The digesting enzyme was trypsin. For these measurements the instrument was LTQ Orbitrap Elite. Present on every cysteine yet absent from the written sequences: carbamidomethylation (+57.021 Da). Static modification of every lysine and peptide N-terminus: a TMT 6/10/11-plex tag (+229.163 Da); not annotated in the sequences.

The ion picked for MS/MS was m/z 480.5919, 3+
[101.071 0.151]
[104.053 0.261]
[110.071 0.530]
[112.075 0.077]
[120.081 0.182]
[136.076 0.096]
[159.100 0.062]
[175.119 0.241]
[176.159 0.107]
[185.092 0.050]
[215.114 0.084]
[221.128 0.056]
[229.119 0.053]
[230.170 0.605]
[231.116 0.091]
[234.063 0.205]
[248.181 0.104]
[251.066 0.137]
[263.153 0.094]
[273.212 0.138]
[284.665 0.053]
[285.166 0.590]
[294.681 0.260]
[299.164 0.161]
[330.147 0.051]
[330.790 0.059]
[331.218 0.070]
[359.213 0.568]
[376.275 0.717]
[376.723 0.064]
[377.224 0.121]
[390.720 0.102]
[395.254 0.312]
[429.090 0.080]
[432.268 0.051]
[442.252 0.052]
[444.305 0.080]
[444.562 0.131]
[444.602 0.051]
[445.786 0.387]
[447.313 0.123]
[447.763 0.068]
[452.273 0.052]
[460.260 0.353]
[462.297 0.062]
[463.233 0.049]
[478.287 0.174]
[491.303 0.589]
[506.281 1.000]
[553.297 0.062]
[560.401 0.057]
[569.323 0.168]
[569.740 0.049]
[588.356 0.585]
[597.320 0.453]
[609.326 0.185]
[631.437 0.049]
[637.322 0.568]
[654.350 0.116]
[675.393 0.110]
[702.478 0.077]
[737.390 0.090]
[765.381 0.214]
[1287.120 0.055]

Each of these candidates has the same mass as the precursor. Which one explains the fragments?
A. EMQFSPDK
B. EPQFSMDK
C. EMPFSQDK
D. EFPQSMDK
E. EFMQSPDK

E

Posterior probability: 99%
Assignments: 376.275 = y1 | 491.303 = y2 | 588.356 = y3 | 294.681 = y3^2+ | 675.393 = y4 | 359.213 = b1 | 506.281 = b2 | 637.322 = b3 | 765.381 = b4 | 331.218 = a1 | 478.287 = a2 | 609.326 = a3 | 737.390 = a4 | 185.092 = int(SP) | 101.071 = Q immonium | 104.053 = M immonium | 120.081 = F immonium | 230.170 = whole tag